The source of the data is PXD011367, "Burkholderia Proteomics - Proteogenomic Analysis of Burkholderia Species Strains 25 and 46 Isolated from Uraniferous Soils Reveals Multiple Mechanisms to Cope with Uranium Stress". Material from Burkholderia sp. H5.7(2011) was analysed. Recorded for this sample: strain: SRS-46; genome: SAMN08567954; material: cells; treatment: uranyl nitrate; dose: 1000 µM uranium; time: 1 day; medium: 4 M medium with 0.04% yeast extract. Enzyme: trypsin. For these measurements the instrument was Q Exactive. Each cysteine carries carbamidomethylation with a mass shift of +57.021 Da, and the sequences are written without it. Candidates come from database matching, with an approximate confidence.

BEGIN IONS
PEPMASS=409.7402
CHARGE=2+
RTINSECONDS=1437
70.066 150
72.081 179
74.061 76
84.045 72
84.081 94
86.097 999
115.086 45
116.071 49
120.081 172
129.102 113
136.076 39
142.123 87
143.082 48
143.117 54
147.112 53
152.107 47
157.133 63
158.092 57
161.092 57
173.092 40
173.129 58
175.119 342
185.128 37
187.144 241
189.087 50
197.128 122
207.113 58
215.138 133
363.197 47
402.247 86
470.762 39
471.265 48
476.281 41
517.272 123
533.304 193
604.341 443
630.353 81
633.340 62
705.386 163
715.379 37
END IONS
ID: ITAGLTSR (about even, 50%) or LTAGLTSR (about even, 50%)
I/L variants: identical fragment masses.
Peak identities (first sequence):
175.12 y1
363.20 y3
476.28 y4
533.30 y5
604.34 y6
705.39 y7
215.14 b2
158.09 y1-NH3
197.13 b2-H2O
187.14 a2
161.09 internal-TS-CO
173.09 internal-TA
189.09 internal-TS
74.06 imm T
86.10 imm L/I